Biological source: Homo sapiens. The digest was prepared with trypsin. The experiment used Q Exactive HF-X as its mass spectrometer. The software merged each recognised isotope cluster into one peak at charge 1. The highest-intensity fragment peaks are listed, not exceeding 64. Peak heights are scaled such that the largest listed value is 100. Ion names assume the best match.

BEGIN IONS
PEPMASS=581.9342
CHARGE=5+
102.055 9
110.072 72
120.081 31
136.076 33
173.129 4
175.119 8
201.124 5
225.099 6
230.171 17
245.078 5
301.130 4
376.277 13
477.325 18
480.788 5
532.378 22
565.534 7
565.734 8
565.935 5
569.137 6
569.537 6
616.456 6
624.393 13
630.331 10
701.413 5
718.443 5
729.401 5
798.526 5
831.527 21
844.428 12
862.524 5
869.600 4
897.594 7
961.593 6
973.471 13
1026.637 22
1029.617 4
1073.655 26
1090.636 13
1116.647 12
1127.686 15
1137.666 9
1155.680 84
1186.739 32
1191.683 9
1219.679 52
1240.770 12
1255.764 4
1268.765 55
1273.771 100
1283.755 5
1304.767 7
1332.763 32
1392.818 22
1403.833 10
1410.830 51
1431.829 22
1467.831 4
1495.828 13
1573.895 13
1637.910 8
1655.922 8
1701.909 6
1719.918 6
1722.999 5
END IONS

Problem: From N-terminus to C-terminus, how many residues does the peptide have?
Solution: Residues: 18.

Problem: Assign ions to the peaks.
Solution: 102.06 Imm-E, 110.07 Imm-H, 136.08 Imm-Y, 173.13 SL-28 internal, 175.12 y1, 201.12 SL internal, 225.10 HS internal, 230.17 intact tag, 301.13 YH internal, 480.79 y6(2+), 532.38 y2, 569.14 p-64(5+), 701.41 y4-17, 718.44 y4, 798.53 b3-64, 831.53 y5, 862.52 b3, 897.59 b4-64, 961.59 b4, 1026.64 b5-64, 1073.66 y7, 1090.64 b5, 1155.68 b6-64, 1186.74 y8, 1191.68 a6, 1219.68 b6, 1255.76 y9-18, 1268.77 b7-64, 1273.77 y9, 1304.77 a7, 1332.76 b7, 1392.82 y10-18, 1410.83 y10, 1431.83 b8-64, 1467.83 a8, 1495.83 b8, 1573.90 y11, 1655.92 b10-64, 1701.91 b10-18, 1719.92 b10

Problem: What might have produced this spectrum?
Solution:
  [TMT6plex]-M[Oxidation]K[TMT6plex]QVEELYHSLLELGEK[TMT6plex]R, probability 99%